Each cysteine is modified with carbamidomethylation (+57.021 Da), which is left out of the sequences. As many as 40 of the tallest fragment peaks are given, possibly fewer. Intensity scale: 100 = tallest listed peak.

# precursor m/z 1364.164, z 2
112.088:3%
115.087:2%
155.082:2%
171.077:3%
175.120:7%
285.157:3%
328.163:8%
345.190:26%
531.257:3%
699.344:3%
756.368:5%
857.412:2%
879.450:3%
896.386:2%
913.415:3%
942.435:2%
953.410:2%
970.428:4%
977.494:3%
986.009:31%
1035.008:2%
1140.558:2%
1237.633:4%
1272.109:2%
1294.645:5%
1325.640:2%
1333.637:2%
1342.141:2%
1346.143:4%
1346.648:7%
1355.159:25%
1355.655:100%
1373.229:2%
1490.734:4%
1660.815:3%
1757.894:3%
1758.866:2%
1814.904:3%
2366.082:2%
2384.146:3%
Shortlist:
1. QGAP[+15.9949]GASGDRGPP[+15.9949]GPVGPP[+15.9949]GLTGPAGEP[+15.9949]GR, 30%
Fragment matches:
112.088:3% "imm. R-NH3"
115.087:2% "unassigned"
155.082:2% "GP internal"
171.077:3% "P[+15.9949]G internal"
175.120:7% "y(1)"
285.157:3% "unassigned"
328.163:8% "y(3)-NH3"
345.190:26% "y(3)"
531.257:3% "y(5)"
699.344:3% "y(7)"
756.368:5% "y(8)"
857.412:2% "y(9)"
879.450:3% "y(19) 2+"
896.386:2% "b(10)-NH3"
913.415:3% "b(10)"
942.435:2% "unassigned"
953.410:2% "b(11)-NH3"
970.428:4% "b(11)"
977.494:3% "y(21)-NH3 2+"
986.009:31% "y(21) 2+"
1035.008:2% "y(22)-NH3 2+"
1140.558:2% "y(12)"
1237.633:4% "y(13)"
1272.109:2% "unassigned"
1294.645:5% "y(14)"
1325.640:2% "unassigned"
1333.637:2% "unassigned"
1342.141:2% "unassigned"
1346.143:4% "unassigned"
1346.648:7% "unassigned"
1355.159:25% "precursor-H2O 2+"
1355.655:100% "precursor-NH3 2+"
1373.229:2% "unassigned"
1490.734:4% "unassigned"
1660.815:3% "y(18)"
1757.894:3% "y(19)"
1758.866:2% "unassigned"
1814.904:3% "y(20)"
2366.082:2% "b(27)-NH3"
2384.146:3% "unassigned"

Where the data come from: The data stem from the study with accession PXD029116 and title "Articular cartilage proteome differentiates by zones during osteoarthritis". Organism(s): Homo sapiens. Experimental condition: material: articular cartilage; extract: middle zone. Proteins were digested with trypsin. Instrument of acquisition: Q Exactive.